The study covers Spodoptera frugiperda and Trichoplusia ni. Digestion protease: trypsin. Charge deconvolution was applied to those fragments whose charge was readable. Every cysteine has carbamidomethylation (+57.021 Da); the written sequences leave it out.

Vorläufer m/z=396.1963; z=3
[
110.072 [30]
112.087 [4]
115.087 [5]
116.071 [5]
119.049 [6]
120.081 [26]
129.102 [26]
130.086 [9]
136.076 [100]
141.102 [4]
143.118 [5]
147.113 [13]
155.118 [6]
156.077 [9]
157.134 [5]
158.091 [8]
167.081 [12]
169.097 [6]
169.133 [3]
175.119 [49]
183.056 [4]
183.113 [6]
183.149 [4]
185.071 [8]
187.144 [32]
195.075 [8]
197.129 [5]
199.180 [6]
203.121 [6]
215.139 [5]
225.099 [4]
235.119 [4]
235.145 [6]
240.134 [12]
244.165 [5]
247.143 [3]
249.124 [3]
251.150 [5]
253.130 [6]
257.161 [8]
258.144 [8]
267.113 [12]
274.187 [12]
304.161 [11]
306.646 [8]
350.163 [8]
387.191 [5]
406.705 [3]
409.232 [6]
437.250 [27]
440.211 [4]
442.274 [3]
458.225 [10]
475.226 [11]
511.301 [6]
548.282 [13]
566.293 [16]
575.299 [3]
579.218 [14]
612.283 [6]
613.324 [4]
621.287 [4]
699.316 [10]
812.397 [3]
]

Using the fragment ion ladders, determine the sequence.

The precursor at m/z 396.1963 with charge 3+ has a neutral mass of 1185.567 Da.

y ions read from the C-terminal end; the starting point is water plus a proton (19.018):
y1 175.119: +156.101 = R
y2 274.187: +99.068 = V
y3 437.250: +163.063 = Y
y4 566.293: +129.043 = E
MH+ minus the last y ion: 620.28 = an unassigned stretch

We read the b series from the N-terminus, starting from a proton (1.007):
b2 258.144: +257.137 = possibly E + K, or R + T (order not shown)
b3 387.191: +129.047 = E
b4 458.225: +71.034 = A
b5 621.287: +163.062 = Y

Result: [gap 257.137]EAYEYVR, incomplete where a mass is shown.

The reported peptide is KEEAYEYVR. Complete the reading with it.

257.137 Da is KE, whose residues add up to 257.138.
Its calculated mass is 1185.567 Da, and the precursor gives 1185.567.

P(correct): 0.99
Peak identities:
112.09,immonium R-NH3
136.08,immonium Y
158.09,y1-NH3
175.12,y1
240.13,b2-H2O
257.16,y2-NH3
258.14,b2
274.19,y2
387.19,b3
437.25,y3
440.21,b4-H2O
458.23,b4
548.28,y4-H2O
566.29,y4
621.29,b5